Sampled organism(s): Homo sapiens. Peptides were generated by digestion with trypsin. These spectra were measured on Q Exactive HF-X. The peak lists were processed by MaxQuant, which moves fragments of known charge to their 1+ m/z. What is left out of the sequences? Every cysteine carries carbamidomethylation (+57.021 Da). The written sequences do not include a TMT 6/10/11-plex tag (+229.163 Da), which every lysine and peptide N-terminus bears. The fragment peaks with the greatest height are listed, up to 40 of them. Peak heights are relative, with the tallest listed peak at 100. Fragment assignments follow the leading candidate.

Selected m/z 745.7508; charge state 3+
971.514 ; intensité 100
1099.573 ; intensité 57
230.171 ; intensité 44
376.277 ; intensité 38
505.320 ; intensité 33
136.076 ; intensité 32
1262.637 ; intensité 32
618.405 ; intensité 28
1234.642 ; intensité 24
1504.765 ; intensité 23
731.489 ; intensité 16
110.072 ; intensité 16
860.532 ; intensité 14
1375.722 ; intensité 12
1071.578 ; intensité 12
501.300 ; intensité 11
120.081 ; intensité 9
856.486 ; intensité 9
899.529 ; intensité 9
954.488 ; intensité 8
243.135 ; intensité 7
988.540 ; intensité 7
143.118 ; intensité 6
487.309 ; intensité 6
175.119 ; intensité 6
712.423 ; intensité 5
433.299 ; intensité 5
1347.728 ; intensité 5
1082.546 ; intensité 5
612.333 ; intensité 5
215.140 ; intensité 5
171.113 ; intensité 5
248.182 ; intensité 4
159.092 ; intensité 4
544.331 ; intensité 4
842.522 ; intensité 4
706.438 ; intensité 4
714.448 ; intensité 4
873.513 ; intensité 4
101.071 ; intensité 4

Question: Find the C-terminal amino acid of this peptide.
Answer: Lysine (K)

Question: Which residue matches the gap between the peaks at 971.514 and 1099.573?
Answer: The peaks are 128.059 apart, matching glutamine (Q) with residue mass 128.059.

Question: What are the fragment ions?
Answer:
Q immonium: 101.071
Y immonium: 136.076
internal-LE-CO: 215.140
whole tag: 230.171
internal-LE: 243.135
y1: 376.277
y6++: 487.309
b2: 501.300
y2: 505.320
b3-NH3: 612.333
y3: 618.405
y4: 731.489
y5-H2O: 842.522
b5: 856.486
y5: 860.532
b6-NH3: 954.488
b6: 971.514
a7: 1071.578
b7-NH3: 1082.546
b7: 1099.573
a8: 1234.642
b8: 1262.637
a9: 1347.728
b9: 1375.722
b10: 1504.765

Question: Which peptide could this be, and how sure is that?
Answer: RDQLNDQYLELLEK
How sure: almost certain, 99%

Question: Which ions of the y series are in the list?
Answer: y1, y2, y3, y4, y5 and y6.

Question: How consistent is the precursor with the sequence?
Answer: Calc. m/z 745.7510, error -0.3 ppm.

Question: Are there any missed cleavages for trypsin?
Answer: Missed sites: 1, after R1.